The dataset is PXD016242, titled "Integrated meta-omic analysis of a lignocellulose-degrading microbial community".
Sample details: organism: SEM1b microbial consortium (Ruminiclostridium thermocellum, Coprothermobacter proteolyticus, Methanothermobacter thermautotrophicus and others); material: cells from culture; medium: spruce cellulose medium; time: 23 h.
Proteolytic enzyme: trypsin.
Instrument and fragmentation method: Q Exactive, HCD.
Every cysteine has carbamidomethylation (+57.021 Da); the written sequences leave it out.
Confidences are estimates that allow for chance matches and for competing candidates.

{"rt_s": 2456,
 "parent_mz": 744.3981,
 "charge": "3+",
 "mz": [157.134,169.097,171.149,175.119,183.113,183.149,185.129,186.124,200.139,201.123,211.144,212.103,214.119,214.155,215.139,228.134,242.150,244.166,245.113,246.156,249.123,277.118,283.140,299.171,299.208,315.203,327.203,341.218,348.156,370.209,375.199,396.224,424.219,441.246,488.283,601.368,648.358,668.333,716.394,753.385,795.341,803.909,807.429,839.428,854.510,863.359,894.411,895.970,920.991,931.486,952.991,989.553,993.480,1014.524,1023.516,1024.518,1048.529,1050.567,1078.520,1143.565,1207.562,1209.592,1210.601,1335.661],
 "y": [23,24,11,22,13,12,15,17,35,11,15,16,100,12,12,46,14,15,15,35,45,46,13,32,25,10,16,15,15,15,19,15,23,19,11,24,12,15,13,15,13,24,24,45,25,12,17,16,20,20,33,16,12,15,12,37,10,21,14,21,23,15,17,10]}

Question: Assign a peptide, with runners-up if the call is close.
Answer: AAAINIATGLKEM[Oxidation]SQDLIEAR
Confidence: 99%

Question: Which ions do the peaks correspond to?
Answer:
y_1 175.119
y_2 246.156
y_3 375.199
y_4 488.283
y_5 601.368
y_6 716.394
y_8 931.486
y_9 1078.520
y_10 1207.562
y_11 1335.661
y_11(2+) 668.333
y_13(2+) 753.385
y_14(2+) 803.909
y_15(2+) 839.428
y_16(2+) 895.970
y_17(2+) 952.991
b_3 214.119
b_4 327.203
b_5 441.246
y_9-64 1014.524
y_10-64 1143.565
y_15-64(2+) 807.429
y_17-64(2+) 920.991
b_5-17 424.219
a_3 186.124
a_4 299.208
AIN internal 299.171
INI internal 341.218
AAIN internal 370.209

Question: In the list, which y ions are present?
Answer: y1, y2, y3, y4, y5, y6, y8, y9, y10, y11, y13, y14, y15, y16 and y17.

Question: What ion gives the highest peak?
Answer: m/z 214.119 is labelled b_3, which refers to the first 3 residues (AAA), charge 1+.

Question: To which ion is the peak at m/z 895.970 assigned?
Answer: The identity of the m/z 895.970 peak is y_16(2+): the last 16 residues (IATGLKEMSQDLIEAR), charge 2+.